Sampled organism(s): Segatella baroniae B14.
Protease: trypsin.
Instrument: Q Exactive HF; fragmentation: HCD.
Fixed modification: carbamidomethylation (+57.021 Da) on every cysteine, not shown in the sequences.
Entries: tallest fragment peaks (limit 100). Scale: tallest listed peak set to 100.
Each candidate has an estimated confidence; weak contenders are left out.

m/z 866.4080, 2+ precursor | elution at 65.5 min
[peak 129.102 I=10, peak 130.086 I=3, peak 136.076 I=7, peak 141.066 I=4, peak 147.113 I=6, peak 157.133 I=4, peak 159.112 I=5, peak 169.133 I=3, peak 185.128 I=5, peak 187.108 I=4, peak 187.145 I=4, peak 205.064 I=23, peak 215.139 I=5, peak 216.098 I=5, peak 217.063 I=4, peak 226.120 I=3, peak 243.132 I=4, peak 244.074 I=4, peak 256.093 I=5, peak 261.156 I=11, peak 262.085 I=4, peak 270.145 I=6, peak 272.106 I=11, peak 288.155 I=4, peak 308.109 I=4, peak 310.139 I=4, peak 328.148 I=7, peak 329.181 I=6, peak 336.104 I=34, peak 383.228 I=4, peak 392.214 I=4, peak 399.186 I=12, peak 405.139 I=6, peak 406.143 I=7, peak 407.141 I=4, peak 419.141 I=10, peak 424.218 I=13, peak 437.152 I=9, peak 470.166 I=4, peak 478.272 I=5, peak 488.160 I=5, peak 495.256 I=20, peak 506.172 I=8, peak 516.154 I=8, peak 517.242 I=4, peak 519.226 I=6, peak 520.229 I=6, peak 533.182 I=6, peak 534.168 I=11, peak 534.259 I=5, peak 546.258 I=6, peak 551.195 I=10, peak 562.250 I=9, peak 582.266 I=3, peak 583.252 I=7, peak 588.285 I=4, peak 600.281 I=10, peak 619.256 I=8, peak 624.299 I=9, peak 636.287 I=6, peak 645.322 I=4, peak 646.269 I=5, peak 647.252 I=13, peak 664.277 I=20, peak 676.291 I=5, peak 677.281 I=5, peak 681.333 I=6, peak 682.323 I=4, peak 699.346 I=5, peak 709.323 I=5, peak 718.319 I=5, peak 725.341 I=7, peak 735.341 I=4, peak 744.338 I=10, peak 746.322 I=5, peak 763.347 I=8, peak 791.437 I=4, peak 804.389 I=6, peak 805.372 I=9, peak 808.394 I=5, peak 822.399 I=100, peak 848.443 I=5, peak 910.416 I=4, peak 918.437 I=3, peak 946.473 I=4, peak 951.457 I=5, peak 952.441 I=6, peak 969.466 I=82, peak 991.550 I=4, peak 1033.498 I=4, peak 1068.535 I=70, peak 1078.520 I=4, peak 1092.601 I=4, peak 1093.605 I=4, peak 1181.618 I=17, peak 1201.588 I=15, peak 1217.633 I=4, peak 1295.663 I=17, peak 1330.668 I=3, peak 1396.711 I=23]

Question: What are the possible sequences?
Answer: M(ox)GMTNIVFPTEAYNK
Confidence: 0.98
Alternative assignments: n/a

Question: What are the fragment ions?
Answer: y1 147.113 | y2 261.156 | y3 424.218 | y4 495.256 | y5 624.299 | y6 725.341 | y7 822.399 | y8 969.466 | y9 1068.535 | y10 1181.618 | y11 1295.663 | y12 1396.711 | b2 205.064 | b3 336.104 | b4 437.152 | b5 551.195 | b6 664.277 | b7 763.347 | b8 910.416 | y1-H2O 129.102 | y1-NH3 130.086 | y7-H2O 804.389 | y7-NH3 805.372 | y8-H2O 951.457 | y8-NH3 952.441 | b2-CH4SO 141.066 | b3-CH4SO 272.106 | b4-H2O 419.141 | b5-H2O 533.182 | b5-NH3 534.168 | b6-CH4SO 600.281 | b6-H2O 646.269 | b6-NH3 647.252 | b7-CH4SO 699.346 | b7-NH3 746.322 | a3 308.109 | a6 636.287 | internal-TN 216.098 | internal-PTE-H2O 310.139 | internal-PTE 328.148 | internal-TNI 329.181 | internal-PTEA 399.186 | internal-PTEAY 562.250 | internal-PTEAYN 676.291 | immonium Y 136.076

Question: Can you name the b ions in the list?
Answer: b2, b3, b4, b5, b6, b7 and b8.

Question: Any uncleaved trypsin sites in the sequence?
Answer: Zero missed sites.

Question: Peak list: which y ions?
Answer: y1, y2, y3, y4, y5, y6, y7, y8, y9, y10, y11 and y12.

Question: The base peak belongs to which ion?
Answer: m/z 822.399 corresponds to y7, i.e. the last 7 residues (PTEAYNK), charge 1+.